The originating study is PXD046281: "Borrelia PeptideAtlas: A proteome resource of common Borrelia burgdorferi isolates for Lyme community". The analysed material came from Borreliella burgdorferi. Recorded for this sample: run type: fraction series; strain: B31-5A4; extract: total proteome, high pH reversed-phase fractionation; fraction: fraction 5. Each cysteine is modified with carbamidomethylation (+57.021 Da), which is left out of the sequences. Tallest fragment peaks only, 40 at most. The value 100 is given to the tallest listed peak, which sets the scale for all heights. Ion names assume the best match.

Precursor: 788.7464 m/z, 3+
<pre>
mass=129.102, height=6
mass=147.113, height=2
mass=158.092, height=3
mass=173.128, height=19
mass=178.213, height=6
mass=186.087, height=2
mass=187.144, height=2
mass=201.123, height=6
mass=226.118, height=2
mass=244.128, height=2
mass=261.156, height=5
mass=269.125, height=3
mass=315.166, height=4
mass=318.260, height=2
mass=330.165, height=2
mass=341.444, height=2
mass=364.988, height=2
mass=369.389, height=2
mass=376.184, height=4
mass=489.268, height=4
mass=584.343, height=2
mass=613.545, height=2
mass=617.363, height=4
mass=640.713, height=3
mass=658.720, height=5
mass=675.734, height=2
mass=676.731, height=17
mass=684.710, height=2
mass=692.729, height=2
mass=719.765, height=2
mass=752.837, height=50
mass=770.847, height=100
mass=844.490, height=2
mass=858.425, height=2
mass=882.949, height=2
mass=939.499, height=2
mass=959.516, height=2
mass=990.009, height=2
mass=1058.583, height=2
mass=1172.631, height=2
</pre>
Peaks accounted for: 173.128 [a2]; 129.102 [y1-H2O]; 201.123 [b2]; 261.156 [y2]; 315.166 [b3]; 617.363 [y5]; 376.184 [y3]; 489.268 [y4]; 1058.583 [y9]; 990.009 [y17++]; 1172.631 [y10]; 244.128 [y2-NH3]; 882.949 [y15++]; 844.490 [y7]; 147.113 [y1]; 959.516 [y8]; 330.165 [int. TID]
Peptide: SLNATIDAYN[Deamidated]KNVDNIKIDNK
Confidence: 45%
Also possible: SLNATIDAYNKNVDNIKIDNK picked at isotope +1, probability 40%
Deamidation and a 13C precursor both add about 1 Da.
Neutral mass: 2363.217 Da